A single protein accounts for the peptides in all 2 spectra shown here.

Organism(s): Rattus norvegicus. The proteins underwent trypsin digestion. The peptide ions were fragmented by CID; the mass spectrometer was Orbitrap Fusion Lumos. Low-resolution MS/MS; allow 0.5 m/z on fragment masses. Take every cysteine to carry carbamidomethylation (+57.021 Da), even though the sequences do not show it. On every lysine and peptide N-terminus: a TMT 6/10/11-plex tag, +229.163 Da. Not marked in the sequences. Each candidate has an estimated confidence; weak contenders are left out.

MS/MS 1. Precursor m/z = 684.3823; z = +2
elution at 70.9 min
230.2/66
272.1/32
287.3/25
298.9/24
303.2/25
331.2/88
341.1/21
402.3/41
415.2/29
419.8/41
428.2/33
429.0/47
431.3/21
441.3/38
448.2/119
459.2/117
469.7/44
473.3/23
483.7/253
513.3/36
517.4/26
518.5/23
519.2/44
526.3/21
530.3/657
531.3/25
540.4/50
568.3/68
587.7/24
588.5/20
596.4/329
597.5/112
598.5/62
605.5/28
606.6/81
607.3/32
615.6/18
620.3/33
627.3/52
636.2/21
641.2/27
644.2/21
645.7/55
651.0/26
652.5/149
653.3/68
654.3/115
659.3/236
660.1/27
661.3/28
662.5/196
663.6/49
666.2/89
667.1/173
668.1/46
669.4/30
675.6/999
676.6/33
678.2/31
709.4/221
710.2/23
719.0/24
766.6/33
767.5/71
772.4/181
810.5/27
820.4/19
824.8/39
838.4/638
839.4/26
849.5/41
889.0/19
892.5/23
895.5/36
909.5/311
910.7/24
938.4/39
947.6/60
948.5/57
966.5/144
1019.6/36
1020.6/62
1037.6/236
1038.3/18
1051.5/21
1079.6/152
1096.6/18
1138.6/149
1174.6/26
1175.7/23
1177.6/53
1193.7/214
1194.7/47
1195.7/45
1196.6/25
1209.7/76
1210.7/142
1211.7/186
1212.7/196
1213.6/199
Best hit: TQHIEGAINR
Probability correct: 0.99
Peak annotations: y3 +INR at 402.3 | y4 +A at 473.3 | y5 +G at 530.3 | y6 +E at 659.3 | y7 +I at 772.4 | y8 +H at 909.5 | y9 +Q at 1037.6 | b1 +T at 331.2 | b2 +Q at 459.2 | b3 +H at 596.4 | b4 +I at 709.4 | b5 +E at 838.4 | b6 +G at 895.5 | b6²⁺ at 448.2 | b7 +A at 966.5 | b8 +I at 1079.6 | b9 +N at 1193.7 | y2-NH3 at 272.1 | y5-NH3 at 513.3 | y8-NH3 at 892.5 | y9-H2O at 1019.6 | y9-NH3 at 1020.6 | b2-H2O at 441.3 | b5-H2O at 820.4 | a1 at 303.2 | a2 at 431.3 | a3 at 568.3 | prec-H2O²⁺ at 675.6 | y5 M+1 at 531.3 | b3 M+1 at 597.5 | b4 M+1 at 710.2 | b5 M+1 at 839.4 | y8 M+1 at 910.7 | b9 M+1 at 1194.7

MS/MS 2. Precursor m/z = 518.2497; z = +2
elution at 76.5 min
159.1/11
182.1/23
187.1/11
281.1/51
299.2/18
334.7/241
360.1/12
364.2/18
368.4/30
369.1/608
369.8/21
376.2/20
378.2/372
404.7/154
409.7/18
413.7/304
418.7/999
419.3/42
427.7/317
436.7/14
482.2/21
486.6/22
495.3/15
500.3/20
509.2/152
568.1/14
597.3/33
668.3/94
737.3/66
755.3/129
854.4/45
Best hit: DHDASVY
Probability correct: 0.98
Peak annotations: y1 +Y at 182.1 | y2 +V at 281.1 | b2 +DH at 482.2 | b3 +D at 597.3 | b4 +A at 668.3 | b4²⁺ at 334.7 | b5 +S at 755.3 | b5²⁺ at 378.2 | b6 +V at 854.4 | b6²⁺ at 427.7 | b5-H2O at 737.3 | prec-H2O²⁺ at 509.2

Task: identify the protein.
Sarcosine dehydrogenase, mitochondrial (Sardh, Q64380).

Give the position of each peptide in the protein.
DHDASVY (313-319), TQHIEGAINR (359-368).

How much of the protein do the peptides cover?
17 of 919 amino acid residues (2%).